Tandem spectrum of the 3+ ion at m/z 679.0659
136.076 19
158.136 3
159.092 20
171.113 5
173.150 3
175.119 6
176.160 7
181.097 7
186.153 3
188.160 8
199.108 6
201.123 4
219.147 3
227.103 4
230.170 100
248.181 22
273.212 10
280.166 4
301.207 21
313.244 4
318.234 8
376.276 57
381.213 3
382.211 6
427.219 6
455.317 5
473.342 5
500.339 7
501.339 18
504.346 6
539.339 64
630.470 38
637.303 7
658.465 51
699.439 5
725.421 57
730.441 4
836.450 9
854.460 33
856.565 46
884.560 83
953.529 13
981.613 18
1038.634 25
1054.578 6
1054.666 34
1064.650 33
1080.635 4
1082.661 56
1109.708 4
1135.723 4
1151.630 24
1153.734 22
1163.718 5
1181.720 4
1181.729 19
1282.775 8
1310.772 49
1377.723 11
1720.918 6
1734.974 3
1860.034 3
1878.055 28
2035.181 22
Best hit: (tmt)-AK(tmt)PQ(deam)PTVEWYK(tmt) [98%]
Mods: a TMT 6/10/11-plex tag on the N-terminus, a TMT 6/10/11-plex tag on K2, deamidation on Q4 and a TMT 6/10/11-plex tag on K11
Elemental formula: C88[13C]12H154N17[15N]3O24
Calculated monoisotopic mass: 2034.1758 Da
Bonds covered: 9 of 10
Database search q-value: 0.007
Neutral mass: 2034.176 Da
Peak labels: 376.276 -> y1, 539.339 -> y2, 725.421 -> y3, 854.460 -> y4, 953.529 -> y5, 1054.578 -> y6, 1151.630 -> y7, 1377.723 -> y9, 1734.974 -> y10, 301.207 -> b1, 658.465 -> b2, 884.560 -> b4, 981.613 -> b5, 1082.661 -> b6, 1181.729 -> b7, 1310.772 -> b8, 836.450 -> y4-H2O, 1064.650 -> b6-H2O, 1163.718 -> b7-H2O, 273.212 -> a1, 630.470 -> a2, 856.565 -> a4, 1054.666 -> a6, 1153.734 -> a7, 1282.775 -> a8, 2035.181 -> precursor, 171.113 -> int. PT-CO, 181.097 -> int. PT-H2O, 199.108 -> int. PT, 201.123 -> int. TV, 227.103 -> int. PQ(deam), 427.219 -> int. Q(deam)PTV, 455.317 -> int. K(tmt)P, 136.076 -> imm(Y), 159.092 -> imm(W), 230.170 -> tag ion

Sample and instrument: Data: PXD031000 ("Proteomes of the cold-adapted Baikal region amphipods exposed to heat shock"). Conditions of this sample: organism: Eulimnogammarus cyaneus; material: whole body; mixed conditions: heat shock (24.6 °C, 24 h), control 6 °C before and after exposition, pooled reference. The digest was prepared with trypsin. Spectra from Q Exactive. Multiply charged fragments may be listed at their singly charged m/z, since the data were charge-deconvoluted.